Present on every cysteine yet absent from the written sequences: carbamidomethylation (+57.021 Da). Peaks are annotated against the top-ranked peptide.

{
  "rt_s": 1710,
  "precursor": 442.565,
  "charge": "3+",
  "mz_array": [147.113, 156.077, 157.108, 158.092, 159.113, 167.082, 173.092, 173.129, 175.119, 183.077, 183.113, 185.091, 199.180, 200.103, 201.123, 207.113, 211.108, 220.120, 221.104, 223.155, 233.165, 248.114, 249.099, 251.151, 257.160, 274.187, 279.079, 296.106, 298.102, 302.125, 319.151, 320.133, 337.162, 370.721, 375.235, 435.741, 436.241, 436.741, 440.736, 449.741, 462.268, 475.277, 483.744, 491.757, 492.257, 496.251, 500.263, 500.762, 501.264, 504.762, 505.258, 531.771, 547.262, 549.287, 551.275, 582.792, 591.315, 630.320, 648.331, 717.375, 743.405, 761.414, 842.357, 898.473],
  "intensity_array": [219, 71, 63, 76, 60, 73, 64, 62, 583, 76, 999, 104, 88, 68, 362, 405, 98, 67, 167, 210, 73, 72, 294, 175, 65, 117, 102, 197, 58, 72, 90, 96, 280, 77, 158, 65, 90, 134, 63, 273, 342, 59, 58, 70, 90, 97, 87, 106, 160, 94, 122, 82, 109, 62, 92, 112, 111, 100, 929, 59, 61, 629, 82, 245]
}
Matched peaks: 157.108 -> y1-H2O, 158.092 -> y1-NH3, 175.119 -> y1, 200.103 -> int. AQ, 201.123 -> a2, 211.108 -> b2-H2O, 223.155 -> int. HL-CO, 251.151 -> int. HL, 257.160 -> y2-NH3, 274.187 -> y2, 337.162 -> int. AQH, 375.235 -> y3, 440.736 -> y8-H2O^2, 449.741 -> y8^2, 462.268 -> y4, 504.762 -> y9-H2O^2, 505.258 -> y9-NH3^2, 547.262 -> b5-H2O, 549.287 -> y10^2, 591.315 -> y5, 630.320 -> y6-H2O, 648.331 -> y6, 717.375 -> b7-H2O, 743.405 -> y7-H2O, 761.414 -> y7, 898.473 -> y8
Putative peptide: EVAQHLGESTVR (99%)
PTMs: none; Calculated mass: 1324.6735 Da; Share of listed intensity explained: 52%; Bond coverage: 9 of 11; Order not shown by the fragments: E1-V2, A3-Q4

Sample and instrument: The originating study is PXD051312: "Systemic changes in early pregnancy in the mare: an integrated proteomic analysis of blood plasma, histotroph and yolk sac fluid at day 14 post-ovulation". Derived from Equus caballus. The study examines systemic proteome changes in early equine pregnancy by comparing blood plasma from pregnant and non-pregnant Thoroughbred mares at day 14 after ovulation. Plasma results were aligned with proteomes of uterine fluid (histotroph) and conceptus yolk sac fluid from 14-day pregnant mares. The proteins had been digested by trypsin. Fragmentation type: HCD.